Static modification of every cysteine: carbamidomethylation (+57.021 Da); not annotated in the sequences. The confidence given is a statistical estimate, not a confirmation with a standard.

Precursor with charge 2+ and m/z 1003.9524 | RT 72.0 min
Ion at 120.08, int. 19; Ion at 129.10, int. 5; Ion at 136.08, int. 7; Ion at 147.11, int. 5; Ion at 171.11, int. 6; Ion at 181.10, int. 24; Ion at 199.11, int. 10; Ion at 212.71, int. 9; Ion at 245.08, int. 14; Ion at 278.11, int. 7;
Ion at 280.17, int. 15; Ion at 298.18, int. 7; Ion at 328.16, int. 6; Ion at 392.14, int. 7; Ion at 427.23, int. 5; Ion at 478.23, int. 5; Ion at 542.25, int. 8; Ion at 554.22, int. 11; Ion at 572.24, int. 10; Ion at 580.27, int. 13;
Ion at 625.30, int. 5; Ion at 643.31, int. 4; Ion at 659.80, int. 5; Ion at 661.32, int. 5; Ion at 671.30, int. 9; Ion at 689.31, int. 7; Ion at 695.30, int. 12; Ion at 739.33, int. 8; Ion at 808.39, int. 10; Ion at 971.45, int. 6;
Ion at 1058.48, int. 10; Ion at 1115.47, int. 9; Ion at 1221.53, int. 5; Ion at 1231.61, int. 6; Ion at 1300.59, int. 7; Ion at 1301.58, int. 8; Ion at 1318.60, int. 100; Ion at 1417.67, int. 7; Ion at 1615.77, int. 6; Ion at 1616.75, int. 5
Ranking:
  EDFPTVPYSYLDFNDGK [99%]
Monoisotopic mass: 2005.8945 Da
Matched intensity: 81%
Measured neutral mass: 2005.890 Da
Residues the ladder does not order: E1-D2, P4-T5, F13-G16
Fragment annotation:
Ion at 120.08, int. 19 [imm F]; Ion at 129.10, int. 5 [y1-H2O]; Ion at 136.08, int. 7 [imm Y]; Ion at 147.11, int. 5 [y1]; Ion at 171.11, int. 6 [int PT-CO]; Ion at 181.10, int. 24 [int PT-H2O]; Ion at 199.11, int. 10 [int PT]; Ion at 212.71, int. 9 [none]; Ion at 245.08, int. 14 [b2]; Ion at 278.11, int. 7 [none];
Ion at 280.17, int. 15 [int PTV-H2O]; Ion at 298.18, int. 7 [int PTV]; Ion at 328.16, int. 6 [none]; Ion at 392.14, int. 7 [b3]; Ion at 427.23, int. 5 [none]; Ion at 478.23, int. 5 [none]; Ion at 542.25, int. 8 [none]; Ion at 554.22, int. 11 [none]; Ion at 572.24, int. 10 [b5-H2O]; Ion at 580.27, int. 13 [y5];
Ion at 625.30, int. 5 [none]; Ion at 643.31, int. 4 [none]; Ion at 659.80, int. 5 [y11²⁺]; Ion at 661.32, int. 5 [a6]; Ion at 671.30, int. 9 [b6-H2O]; Ion at 689.31, int. 7 [b6]; Ion at 695.30, int. 12 [y6]; Ion at 739.33, int. 8 [int PYSYLD]; Ion at 808.39, int. 10 [y7]; Ion at 971.45, int. 6 [y8];
Ion at 1058.48, int. 10 [y9]; Ion at 1115.47, int. 9 [none]; Ion at 1221.53, int. 5 [y10]; Ion at 1231.61, int. 6 [none]; Ion at 1300.59, int. 7 [y11-H2O]; Ion at 1301.58, int. 8 [y11-NH3]; Ion at 1318.60, int. 100 [y11]; Ion at 1417.67, int. 7 [y12]; Ion at 1615.77, int. 6 [y14]; Ion at 1616.75, int. 5 [none]

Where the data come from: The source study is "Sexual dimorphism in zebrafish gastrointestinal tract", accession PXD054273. The sample was sourced from Danio rerio. Conditions of this sample: material: gastrointestinal tract. Proteins were cut into peptides with trypsin. Spectra were recorded on Q Exactive HF using HCD fragmentation.